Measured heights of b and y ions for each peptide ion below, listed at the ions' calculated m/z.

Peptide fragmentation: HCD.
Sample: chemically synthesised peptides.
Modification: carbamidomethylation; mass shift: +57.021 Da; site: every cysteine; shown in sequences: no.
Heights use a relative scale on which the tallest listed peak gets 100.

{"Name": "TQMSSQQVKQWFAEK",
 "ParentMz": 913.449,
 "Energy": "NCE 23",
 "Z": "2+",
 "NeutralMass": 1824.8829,
 "ions": [[147.113,12,"y1+"],[230.114,64,"b2+"],[276.155,44,"y2+"],[347.193,44,"y3+"],[361.154,12,"b3+"],[494.261,48,"y4+"],[663.277,16,"b6+"],[680.340,48,"y5+"],[733.375,44,"y12++"],[798.896,100,"y13++"],[808.399,36,"y6+"],[840.396,76,"b14++"],[890.404,48,"b8+"],[936.494,64,"y7+"],[1035.562,32,"y8+"],[1146.557,28,"b10+"],[1163.621,36,"y9+"],[1332.636,16,"b11+"],[1378.711,36,"y11+"],[1465.743,16,"y12+"],[1479.705,32,"b12+"],[1596.784,16,"y13+"]]}

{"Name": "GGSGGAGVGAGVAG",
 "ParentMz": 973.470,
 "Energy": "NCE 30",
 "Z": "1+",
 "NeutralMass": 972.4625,
 "ions": [[147.076,11,"y2+"],[202.082,8,"b3+"],[316.125,19,"b5+"],[387.162,38,"b6+"],[431.225,35,"y6+"],[444.184,57,"b7+"],[530.293,27,"y7+"],[543.252,100,"b8+"],[587.315,41,"y8+"],[600.274,35,"b9+"],[671.311,65,"b10+"],[728.332,78,"b11+"],[827.401,73,"b12+"],[898.438,38,"b13+"]]}

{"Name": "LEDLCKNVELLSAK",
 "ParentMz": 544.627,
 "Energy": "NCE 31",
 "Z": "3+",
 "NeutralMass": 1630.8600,
 "ions": [[147.113,14,"y1+"],[218.150,14,"y2+"],[243.134,46,"b2+"],[305.182,35,"y3+"],[358.161,19,"b3+"],[418.266,19,"y4+"],[437.210,4,"b7++"],[471.245,4,"b4+"],[486.745,4,"b8++"],[501.303,8,"y9++"],[531.350,28,"y5+"],[551.266,2,"b9++"],[581.318,35,"y10++"],[631.276,8,"b5+"],[637.860,23,"y11++"],[660.393,31,"y6+"],[695.374,100,"y12++"],[759.895,52,"y13++"],[972.482,4,"b8+"],[1001.599,10,"y9+"],[1101.525,3,"b9+"],[1161.630,5,"y10+"],[1214.609,1,"b10+"]]}

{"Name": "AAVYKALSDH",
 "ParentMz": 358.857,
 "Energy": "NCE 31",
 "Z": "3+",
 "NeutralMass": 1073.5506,
 "ions": [[143.081,32,"b2+"],[156.077,80,"y1+"],[242.150,2,"b3+"],[271.104,31,"y2+"],[335.680,32,"y6++"],[358.136,44,"y3+"],[417.211,25,"y7++"],[466.745,7,"y8++"],[471.220,38,"y4+"],[502.264,7,"y9++"],[533.308,13,"b5+"],[542.257,100,"y5+"],[670.352,48,"y6+"],[833.415,24,"y7+"]]}

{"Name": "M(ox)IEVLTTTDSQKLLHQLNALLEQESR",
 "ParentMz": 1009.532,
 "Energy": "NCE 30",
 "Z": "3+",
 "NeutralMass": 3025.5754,
 "ions": [[175.119,14,"y1+"],[261.127,76,"b2+"],[262.151,9,"y2+"],[390.169,100,"b3+"],[489.238,60,"b4+"],[519.252,18,"y4+"],[602.322,8,"b5+"],[648.295,9,"y5+"],[719.376,9,"y12++"],[761.379,14,"y6+"],[874.463,14,"y7+"],[945.500,18,"y8+"],[960.537,6,"y16++"],[1004.053,6,"y17++"],[1059.543,28,"y9+"],[1061.566,15,"y18++"],[1112.090,6,"y19++"],[1162.614,21,"y20++"],[1172.627,23,"y10+"],[1213.138,54,"y21++"],[1269.680,38,"y22++"],[1300.686,21,"y11+"],[1319.214,17,"y23++"],[1383.735,5,"y24++"],[1437.745,31,"y12+"],[1550.828,8,"y13+"]]}

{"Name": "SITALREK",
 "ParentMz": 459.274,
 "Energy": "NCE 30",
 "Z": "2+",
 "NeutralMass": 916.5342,
 "ions": [[147.113,5,"y1+"],[201.123,26,"b2+"],[302.171,5,"b3+"],[308.692,2,"y5++"],[359.216,29,"y6++"],[415.758,4,"y7++"],[432.257,4,"y3+"],[545.341,14,"y4+"],[616.378,23,"y5+"],[717.425,100,"y6+"],[771.436,1,"b7+"]]}

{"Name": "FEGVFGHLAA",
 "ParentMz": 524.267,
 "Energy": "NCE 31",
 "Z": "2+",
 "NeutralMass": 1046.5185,
 "ions": [[161.092,7,"y2+"],[277.118,100,"b2+"],[308.166,18,"y6++"],[334.140,56,"b3+"],[387.682,7,"b7++"],[411.235,15,"y4+"],[433.208,8,"b4+"],[444.224,3,"b8++"],[468.257,21,"y5+"],[615.325,43,"y6+"],[714.393,5,"y7+"],[771.415,86,"y8+"],[774.357,7,"b7+"],[887.441,2,"b8+"],[900.457,16,"y9+"]]}

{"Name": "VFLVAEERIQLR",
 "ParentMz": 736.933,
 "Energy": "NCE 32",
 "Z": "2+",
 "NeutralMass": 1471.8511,
 "ions": [[175.119,67,"y1+"],[247.144,100,"b2+"],[360.228,67,"b3+"],[407.748,50,"y6++"],[613.864,17,"y10++"],[1298.747,17,"b11+"]]}

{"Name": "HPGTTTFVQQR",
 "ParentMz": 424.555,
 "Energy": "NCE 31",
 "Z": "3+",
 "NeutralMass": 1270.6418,
 "ions": [[175.119,23,"y1+"],[216.122,1,"y3++"],[235.119,43,"b2+"],[265.656,3,"y4++"],[292.140,3,"b3+"],[303.178,21,"y2+"],[393.188,4,"b4+"],[431.236,100,"y3+"],[494.236,7,"b5+"],[530.305,81,"y4+"],[549.272,4,"b10++"],[595.283,19,"b6+"],[677.373,37,"y5+"],[742.352,13,"b7+"],[778.421,3,"y6+"]]}

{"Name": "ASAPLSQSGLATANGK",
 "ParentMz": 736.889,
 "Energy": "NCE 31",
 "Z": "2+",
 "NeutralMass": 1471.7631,
 "ions": [[147.113,8,"y1+"],[159.076,2,"b2+"],[204.134,12,"y2+"],[230.114,2,"b3+"],[318.177,13,"y3+"],[327.166,4,"b4+"],[389.214,9,"y4+"],[440.250,3,"b5+"],[490.262,21,"y5+"],[561.299,15,"y6+"],[622.336,100,"y13++"],[657.854,11,"y14++"],[674.383,3,"y7+"],[731.405,21,"y8+"],[818.437,37,"y9+"],[946.495,15,"y10+"],[1033.527,63,"y11+"],[1146.611,17,"y12+"],[1243.664,17,"y13+"]]}

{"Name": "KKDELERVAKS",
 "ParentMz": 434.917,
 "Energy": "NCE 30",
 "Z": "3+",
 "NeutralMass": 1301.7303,
 "ions": [[106.050,27,"y1+"],[129.102,100,"b2++"],[234.145,8,"y2+"],[257.197,5,"b2+"],[280.679,1,"y5++"],[305.182,2,"y3+"],[307.679,1,"b5++"],[372.224,3,"b3+"],[401.743,5,"y7++"],[450.251,4,"b7++"],[466.264,4,"y8++"],[499.785,7,"b8++"],[501.267,2,"b4+"],[523.777,33,"y9++"],[535.304,46,"b9++"],[560.352,2,"y5+"],[587.825,67,"y10++"],[599.351,23,"b10++"],[689.394,5,"y6+"],[743.393,2,"b6+"],[802.478,4,"y7+"],[931.521,4,"y8+"],[1046.548,8,"y9+"],[1069.600,5,"b9+"]]}

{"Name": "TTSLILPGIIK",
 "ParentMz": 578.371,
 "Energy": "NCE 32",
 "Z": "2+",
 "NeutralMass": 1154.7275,
 "ions": [[147.113,5,"y1+"],[203.103,33,"b2+"],[260.197,10,"y2+"],[290.135,9,"b3+"],[373.281,2,"y3+"],[403.219,7,"b4+"],[430.302,4,"y4+"],[516.303,3,"b5+"],[527.355,100,"y5+"],[640.439,59,"y6+"],[753.523,49,"y7+"],[866.607,15,"y8+"],[953.639,44,"y9+"]]}

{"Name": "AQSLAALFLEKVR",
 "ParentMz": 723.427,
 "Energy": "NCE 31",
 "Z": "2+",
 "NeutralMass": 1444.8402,
 "ions": [[175.119,12,"y1+"],[200.103,66,"b2+"],[274.187,7,"y2+"],[287.135,43,"b3+"],[400.219,9,"b4+"],[402.282,14,"y3+"],[452.784,2,"y7++"],[471.256,9,"b5+"],[488.303,6,"y8++"],[523.821,11,"y9++"],[531.325,17,"y4+"],[542.293,8,"b6+"],[580.364,14,"y10++"],[623.880,38,"y11++"],[644.409,29,"y5+"],[655.377,5,"b7+"],[687.909,9,"y12++"],[791.477,73,"y6+"],[802.446,2,"b8+"],[904.561,64,"y7+"],[975.599,91,"y8+"],[1044.572,1,"b10+"],[1046.636,100,"y9+"],[1159.720,26,"y10+"],[1246.752,85,"y11+"],[1271.736,2,"b12+"]]}